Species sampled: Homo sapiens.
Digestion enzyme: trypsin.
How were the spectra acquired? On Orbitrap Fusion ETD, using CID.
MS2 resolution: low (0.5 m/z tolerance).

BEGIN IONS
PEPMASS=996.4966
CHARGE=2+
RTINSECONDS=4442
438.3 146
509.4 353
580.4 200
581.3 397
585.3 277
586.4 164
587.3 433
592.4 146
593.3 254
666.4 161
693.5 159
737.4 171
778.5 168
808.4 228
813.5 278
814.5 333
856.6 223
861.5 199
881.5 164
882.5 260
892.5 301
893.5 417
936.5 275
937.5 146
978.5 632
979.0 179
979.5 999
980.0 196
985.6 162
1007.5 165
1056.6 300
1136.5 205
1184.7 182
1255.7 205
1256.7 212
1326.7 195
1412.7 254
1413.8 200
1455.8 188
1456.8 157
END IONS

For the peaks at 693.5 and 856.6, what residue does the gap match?
They sit 163.1 apart, and that matches tyrosine (Y) (residue mass 163.1).

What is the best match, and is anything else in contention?
1. GHENVEAAQAEYIEK(+304.21) - 0.99

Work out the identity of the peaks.
580.4 = y2; 693.5 = y3; 856.6 = y4; 985.6 = y5; 1056.6 = y6; 1184.7 = y7; 593.3 = y7 2+; 1255.7 = y8; 1326.7 = y9; 1455.8 = y10; 438.3 = b4; 666.4 = b6; 737.4 = b7; 808.4 = b8; 936.5 = b9; 1007.5 = b10; 1136.5 = b11; 1412.7 = b13; 979.5 = a10; 937.5 = b9 13C; 1413.8 = b13 13C; 1456.8 = y10 13C